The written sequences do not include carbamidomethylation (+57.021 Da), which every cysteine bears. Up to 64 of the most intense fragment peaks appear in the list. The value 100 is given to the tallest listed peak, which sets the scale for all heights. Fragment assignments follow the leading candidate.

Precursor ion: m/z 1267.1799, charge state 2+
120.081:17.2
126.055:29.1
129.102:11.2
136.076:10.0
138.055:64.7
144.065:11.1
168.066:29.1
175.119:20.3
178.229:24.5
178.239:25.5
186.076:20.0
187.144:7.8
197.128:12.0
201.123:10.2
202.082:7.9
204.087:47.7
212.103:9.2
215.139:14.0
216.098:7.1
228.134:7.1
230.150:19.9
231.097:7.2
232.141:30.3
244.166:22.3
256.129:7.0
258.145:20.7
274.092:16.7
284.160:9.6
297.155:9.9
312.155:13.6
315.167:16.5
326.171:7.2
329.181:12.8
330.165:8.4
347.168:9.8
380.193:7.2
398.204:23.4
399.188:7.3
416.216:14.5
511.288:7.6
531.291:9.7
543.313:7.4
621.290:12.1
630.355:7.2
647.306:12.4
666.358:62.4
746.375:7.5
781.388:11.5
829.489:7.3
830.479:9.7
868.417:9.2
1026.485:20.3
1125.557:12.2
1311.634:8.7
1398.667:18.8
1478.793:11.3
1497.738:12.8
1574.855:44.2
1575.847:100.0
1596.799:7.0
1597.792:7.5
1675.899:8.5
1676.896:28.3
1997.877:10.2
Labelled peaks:
y1 +R	175.119
y2 +G	232.141
y3 +N[Deamidated]	347.168
y5 +AL	531.291
y8 +SIV	830.479
y14	1478.793
y15 +P	1575.847
y16 +T	1676.896
b2 +NS	202.082
b3 +I	315.167
b4 +T	416.216
b6 +LT	630.355
b3-H2O	297.155
b4-H2O	398.204
b4-NH3	399.188
b5-H2O	511.288
internal TPG	256.129
internal LTN	329.181
internal PGTEYV	647.306
imm Y	136.076
Assignment: NSITLTNLTPGTEYVVSIVALN[Deamidated]GR (0.98)
Chemical formula: C111H185N29O38 | Calculated mass: 2532.3435 Da | Intensity explained: 32% | Backbone bonds with an ion: 12 of 23 | Neutral mass: 2532.345 Da | Residues the ladder does not order: N1-S2, L5-T6, N7-L8, G11-V16, S17-V19, A20-L21

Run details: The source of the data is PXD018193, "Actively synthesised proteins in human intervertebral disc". Derived from Homo sapiens. Recorded for this sample: material: nucleus pulposus; treatment: ex vivo explant culture with heavy arginine and lysine in hypoxia (1% oxygen); time: 7 days; medium: arginine- and lysine-free alpha-MEM with 10% dialysed FBS, Arg6 and Lys4. Proteins were digested with trypsin. Mass spectrometer Orbitrap Fusion Lumos, fragmentation HCD.